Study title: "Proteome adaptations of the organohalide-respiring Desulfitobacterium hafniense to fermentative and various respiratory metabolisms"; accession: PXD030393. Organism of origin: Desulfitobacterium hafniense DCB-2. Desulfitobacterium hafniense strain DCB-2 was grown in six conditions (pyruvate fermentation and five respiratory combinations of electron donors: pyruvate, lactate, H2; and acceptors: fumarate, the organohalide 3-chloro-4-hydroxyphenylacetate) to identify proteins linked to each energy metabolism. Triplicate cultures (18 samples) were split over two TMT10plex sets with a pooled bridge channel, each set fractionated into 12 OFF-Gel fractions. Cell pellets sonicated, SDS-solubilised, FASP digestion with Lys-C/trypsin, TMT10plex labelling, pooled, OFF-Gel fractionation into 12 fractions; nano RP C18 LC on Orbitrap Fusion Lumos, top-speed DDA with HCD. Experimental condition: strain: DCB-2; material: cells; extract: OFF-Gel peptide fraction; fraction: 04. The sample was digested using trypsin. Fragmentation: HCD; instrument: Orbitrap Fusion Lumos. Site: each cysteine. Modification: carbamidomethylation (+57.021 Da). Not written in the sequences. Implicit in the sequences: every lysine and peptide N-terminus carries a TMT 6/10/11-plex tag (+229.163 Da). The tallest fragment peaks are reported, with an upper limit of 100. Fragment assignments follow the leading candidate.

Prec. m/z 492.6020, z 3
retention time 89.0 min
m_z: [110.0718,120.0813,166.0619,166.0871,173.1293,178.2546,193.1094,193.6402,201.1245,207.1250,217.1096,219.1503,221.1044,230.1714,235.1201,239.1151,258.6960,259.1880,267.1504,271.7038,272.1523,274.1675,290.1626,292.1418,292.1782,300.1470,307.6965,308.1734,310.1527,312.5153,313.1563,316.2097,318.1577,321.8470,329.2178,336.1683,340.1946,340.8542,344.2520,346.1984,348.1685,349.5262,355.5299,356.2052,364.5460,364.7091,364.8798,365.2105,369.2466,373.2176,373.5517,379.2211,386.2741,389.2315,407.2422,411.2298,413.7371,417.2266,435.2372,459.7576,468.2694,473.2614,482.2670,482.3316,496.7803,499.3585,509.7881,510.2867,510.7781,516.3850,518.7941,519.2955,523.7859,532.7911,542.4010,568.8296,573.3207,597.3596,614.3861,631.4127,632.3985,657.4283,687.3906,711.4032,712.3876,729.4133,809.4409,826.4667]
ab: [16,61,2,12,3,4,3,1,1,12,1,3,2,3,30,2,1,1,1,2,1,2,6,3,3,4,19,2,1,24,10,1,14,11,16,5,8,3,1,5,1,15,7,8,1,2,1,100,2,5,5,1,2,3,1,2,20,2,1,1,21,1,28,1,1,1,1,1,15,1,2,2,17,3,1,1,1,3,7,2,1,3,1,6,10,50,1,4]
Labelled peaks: 166.0871 = y1 +F; 313.1563 = y2 +F; 386.2741 = b1 +R; 193.6402 = b1++; 499.3585 = b2 +L; 614.3861 = b3 +D; 307.6965 = b3++; 729.4133 = b4 +D; 365.2105 = b4++; 826.4667 = b5 +P; 413.7371 = b5++; 482.2670 = b6++ +H; 532.7911 = b7++ +T; 482.3316 = b2-NH3; 597.3596 = b3-NH3; 711.4032 = b4-H2O; 712.3876 = b4-NH3; 356.2052 = b4-H2O++; 809.4409 = b5-NH3; 473.2614 = b6-H2O++; 523.7859 = b7-H2O++; 573.3207 = b8-H2O++; 173.1293 = int. TV-CO; 201.1245 = int. TV; 207.1250 = int. PH-CO; 221.1044 = int. HT-H2O; 235.1201 = int. PH; 239.1151 = int. HT; 318.1577 = int. PHT-H2O; 336.1683 = int. PHT; 435.2372 = int. PHTV; 110.0718 = imm(H); 120.0813 = imm(F); 230.1714 = cleaved tag
Candidates, best first:
- RLDDPHTVFF (prob. 0.99)
Monoisotopic mass: 1474.7772 Da; Share of listed intensity explained: 68%; Bond coverage: 9 of 9; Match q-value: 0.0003; Protein match: Carboxyl-terminal protease (Dhaf_4427, B8FVN0); Termini: one end was not made by the enzyme